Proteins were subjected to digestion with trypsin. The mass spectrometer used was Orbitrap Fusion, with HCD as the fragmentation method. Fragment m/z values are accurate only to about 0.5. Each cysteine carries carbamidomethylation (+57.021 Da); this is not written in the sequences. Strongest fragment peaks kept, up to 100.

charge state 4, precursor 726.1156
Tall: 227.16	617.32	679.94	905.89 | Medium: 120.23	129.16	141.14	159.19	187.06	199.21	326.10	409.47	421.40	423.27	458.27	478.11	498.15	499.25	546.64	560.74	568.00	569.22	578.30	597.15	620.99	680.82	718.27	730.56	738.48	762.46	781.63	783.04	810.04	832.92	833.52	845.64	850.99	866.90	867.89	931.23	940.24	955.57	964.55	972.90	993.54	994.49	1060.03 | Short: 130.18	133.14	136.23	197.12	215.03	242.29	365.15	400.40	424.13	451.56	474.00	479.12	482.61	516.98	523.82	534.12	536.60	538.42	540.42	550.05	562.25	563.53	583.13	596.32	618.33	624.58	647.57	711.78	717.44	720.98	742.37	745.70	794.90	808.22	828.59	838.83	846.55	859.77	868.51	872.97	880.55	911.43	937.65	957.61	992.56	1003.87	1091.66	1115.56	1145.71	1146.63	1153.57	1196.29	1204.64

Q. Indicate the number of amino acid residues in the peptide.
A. Number of residues: 25.

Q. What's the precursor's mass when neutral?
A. Evaluating 4 × (m/z − 1.00728) gives 2900.433 Da.

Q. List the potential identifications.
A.
1. ADPEVTAVLKPEQIEECFDLGYHLK, 0.99

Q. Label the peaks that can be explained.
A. y(5) (617.32), y(6) (730.56), y(7) (845.64), y(8) (992.56), y(12) 2+ (762.46), y(16) 2+ (1003.87), y(17) 2+ (1060.03), y(23) 3+ (905.89), b(2) (187.06), b(17) 2+ (955.57), y(1)-H2O (129.16), y(2)-H2O (242.29), a(2) (159.19), F immonium (120.23), Y immonium (136.23), y(5) isotope (618.33), y(7) isotope (846.55)

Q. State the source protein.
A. Adenylosuccinate lyase (KEC54_04990, A0AAX3WLQ6), residues 398 to 422; it is shared, with other genes numbering 2.

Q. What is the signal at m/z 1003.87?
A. What appears at m/z 1003.87 is y(16) 2+, namely the last 16 residues (KPEQIEECFDLGYHLK), charge 2+.